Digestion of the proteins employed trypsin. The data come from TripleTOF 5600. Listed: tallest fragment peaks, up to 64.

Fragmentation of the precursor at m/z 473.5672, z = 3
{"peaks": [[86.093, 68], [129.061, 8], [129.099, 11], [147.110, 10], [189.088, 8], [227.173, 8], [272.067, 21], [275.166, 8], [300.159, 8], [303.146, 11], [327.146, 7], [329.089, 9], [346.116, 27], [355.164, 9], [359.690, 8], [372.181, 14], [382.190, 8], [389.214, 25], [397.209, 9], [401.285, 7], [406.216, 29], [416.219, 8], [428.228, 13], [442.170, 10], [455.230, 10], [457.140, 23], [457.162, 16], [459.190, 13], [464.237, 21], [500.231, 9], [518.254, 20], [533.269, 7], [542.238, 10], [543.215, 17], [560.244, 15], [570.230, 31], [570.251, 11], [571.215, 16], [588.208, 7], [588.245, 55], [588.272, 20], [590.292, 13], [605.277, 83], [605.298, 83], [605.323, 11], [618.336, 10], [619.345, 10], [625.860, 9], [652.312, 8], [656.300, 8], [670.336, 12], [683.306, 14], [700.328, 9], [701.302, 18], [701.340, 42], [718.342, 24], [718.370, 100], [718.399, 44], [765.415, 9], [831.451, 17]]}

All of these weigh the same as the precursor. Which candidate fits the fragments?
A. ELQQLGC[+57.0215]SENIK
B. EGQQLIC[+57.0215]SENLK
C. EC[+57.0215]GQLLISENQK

It's C: EC[+57.0215]GQLLISENQK. Match counts for b and y ions: 1 for A, 1 for B and 10 for C.

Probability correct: 99%
Fragment assignments: 718.37 -> y6, 605.30 -> y5, 588.25 -> b5, 701.34 -> b6, 570.23 -> b5-H2O, 346.12 -> internal-C[+57.0215]GQ, 389.21 -> y3, 272.07 -> b2-H2O, 588.27 -> y5-NH3, 518.25 -> y4, 831.45 -> y7, 571.22 -> b5-NH3, 560.24 -> a5, 683.31 -> b6-H2O, 372.18 -> y3-NH3, 303.15 -> y5²⁺, 147.11 -> y1, 329.09 -> b3-H2O, 227.17 -> internal-LL, 359.69 -> y6²⁺